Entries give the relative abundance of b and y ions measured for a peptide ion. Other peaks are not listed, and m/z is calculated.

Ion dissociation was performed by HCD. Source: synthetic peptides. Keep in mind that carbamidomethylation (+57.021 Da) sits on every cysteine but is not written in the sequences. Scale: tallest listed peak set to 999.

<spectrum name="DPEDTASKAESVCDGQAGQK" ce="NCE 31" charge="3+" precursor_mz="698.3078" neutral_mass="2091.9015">
<masses>1249.548 1230.548 1178.511 1131.480 1049.468 1044.448 962.436 940.918 915.405 876.397 863.368 818.883 768.360 732.841 716.273 703.337 689.325 629.241 588.310 566.244 558.204 531.289 522.728 481.722 457.157 432.187 403.230 342.130 332.193 213.087 147.113</masses>
<heights>160 30 120 90 270 60 140 360 60 559 999 350 290 250 60 490 150 90 370 90 140 20 30 60 270 180 200 370 200 380 120</heights>
<label>"y12" "b12" "y11" "b11" "y10" "b10" "y9" "y18++" "b9" "y17++" "y8" "y16++" "y15++" "y14++" "b7" "y7" "y13++" "b6" "y6" "b11++" "b5" "y5" "b10++" "y9++" "b4" "y8++" "y4" "b3" "y3" "b2" "y1"</label>
</spectrum>

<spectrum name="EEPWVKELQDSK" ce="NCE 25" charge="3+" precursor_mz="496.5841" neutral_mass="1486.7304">
<masses>946.520 847.452 719.357 615.330 590.314 566.803 477.230 473.764 424.230 349.172 259.092 234.145 147.113</masses>
<heights>33 33 44 999 33 187 44 143 154 22 66 176 11</heights>
<label>"y8" "y7" "y6" "y10++" "y5" "y9++" "y4" "y8++" "y7++" "y3" "b2" "y2" "y1"</label>
</spectrum>

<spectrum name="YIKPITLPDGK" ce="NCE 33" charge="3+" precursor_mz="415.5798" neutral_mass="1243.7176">
<masses>840.483 743.430 716.434 630.346 615.386 529.298 502.302 484.792 420.745 416.214 415.263 405.250 319.161 277.155 208.611 204.134 147.113</masses>
<heights>50 10 70 60 20 80 20 20 30 999 10 30 320 90 260 789 70</heights>
<label>"y8" "y7" "b6" "y6" "b5" "y5" "b4" "y9++" "y8++" "y4" "b7++" "b3" "y3" "b2" "y4++" "y2" "y1"</label>
</spectrum>

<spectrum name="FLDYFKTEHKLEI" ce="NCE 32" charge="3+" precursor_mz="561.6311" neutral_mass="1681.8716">
<masses>1309.658 1144.636 997.568 869.473 776.396 768.425 711.867 655.332 654.353 639.382 572.822 539.250 502.324 499.287 435.240 376.187 374.229 261.160 132.102</masses>
<heights>20 70 120 210 30 460 999 180 300 140 270 20 160 100 20 130 50 240 70</heights>
<label>"b10" "y9" "y8" "y7" "b12++" "y6" "y11++" "b10++" "y10++" "y5" "y9++" "b4" "y4" "y8++" "y7++" "b3" "y3" "b2" "y1"</label>
</spectrum>